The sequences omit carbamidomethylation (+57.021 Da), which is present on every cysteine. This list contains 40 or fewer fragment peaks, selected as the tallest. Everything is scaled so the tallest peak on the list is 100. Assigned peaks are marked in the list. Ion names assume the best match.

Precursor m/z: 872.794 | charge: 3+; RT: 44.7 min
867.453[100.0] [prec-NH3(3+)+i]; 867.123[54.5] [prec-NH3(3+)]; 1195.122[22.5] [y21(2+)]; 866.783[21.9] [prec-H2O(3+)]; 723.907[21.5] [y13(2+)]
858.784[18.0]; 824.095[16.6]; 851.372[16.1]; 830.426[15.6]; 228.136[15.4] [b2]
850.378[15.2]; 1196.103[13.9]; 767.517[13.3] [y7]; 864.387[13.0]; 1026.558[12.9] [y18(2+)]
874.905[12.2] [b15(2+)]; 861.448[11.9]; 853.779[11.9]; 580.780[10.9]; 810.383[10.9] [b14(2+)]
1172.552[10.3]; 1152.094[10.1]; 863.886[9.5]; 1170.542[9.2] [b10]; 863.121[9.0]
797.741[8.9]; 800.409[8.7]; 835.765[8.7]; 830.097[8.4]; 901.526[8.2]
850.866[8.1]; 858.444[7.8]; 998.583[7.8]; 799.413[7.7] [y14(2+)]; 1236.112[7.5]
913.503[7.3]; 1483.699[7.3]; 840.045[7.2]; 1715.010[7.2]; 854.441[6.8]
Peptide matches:
1) LNSSYDLLIEPQSHETPGKPLKK, carrying a sodium ion in place of a proton (+21.982 Da) at an undetermined site (low, 40%)
2) none of these (low, 60%)
Measured neutral mass: 2615.360 Da

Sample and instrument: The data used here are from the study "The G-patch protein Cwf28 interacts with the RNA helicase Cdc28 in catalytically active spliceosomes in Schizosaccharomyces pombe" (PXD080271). The biological source of the sample is Schizosaccharomyces pombe. Conditions of this sample: strain: h- cwf28-TAP::KanMX4; genotype: Cwf28 C-terminally TAP-tagged; material: tandem affinity purification eluate from cells; treatment: bait: Cwf28-TAP; medium: YE + 5S, 32 °C; extract: tandem affinity purification, tryptic digest. Digest: trypsin. Data were collected with HCD fragmentation on LTQ Orbitrap Elite.